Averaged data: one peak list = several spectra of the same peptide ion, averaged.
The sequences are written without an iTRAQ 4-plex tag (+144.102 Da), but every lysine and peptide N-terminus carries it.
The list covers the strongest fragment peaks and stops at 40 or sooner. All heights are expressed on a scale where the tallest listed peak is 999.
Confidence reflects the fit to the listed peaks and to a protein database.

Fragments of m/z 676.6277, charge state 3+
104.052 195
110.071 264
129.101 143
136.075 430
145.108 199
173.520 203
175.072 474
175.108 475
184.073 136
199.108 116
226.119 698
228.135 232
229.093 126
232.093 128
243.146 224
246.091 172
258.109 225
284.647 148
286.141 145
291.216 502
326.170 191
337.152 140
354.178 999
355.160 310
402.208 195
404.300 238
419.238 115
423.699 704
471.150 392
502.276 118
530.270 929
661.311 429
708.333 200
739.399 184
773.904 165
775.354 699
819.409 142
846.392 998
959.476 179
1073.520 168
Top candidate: EQQMNALNMPQQPTS(ph)S, low; else EQQMNALNMPQQPTSS(ph), very low; else EQQMNALNMPQQPT(ph)SS, very low
The site of the modification is ambiguous.
Annotation (best match): 354.178 -> internal-PQQ | 846.392 -> b6+ | 530.270 -> b3+ | 775.354 -> b5+ | 175.072 -> y2-H3PO4+ | 661.311 -> b4+ | 471.150 -> y4+ | 145.108 -> tag ion | 104.052 -> imm M | 402.208 -> b2+ | 959.476 -> b7+ | 1073.520 -> b8+ | 502.276 -> a3+

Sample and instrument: Species sampled: Plasmodium falciparum. Peptides were fragmented with HCD.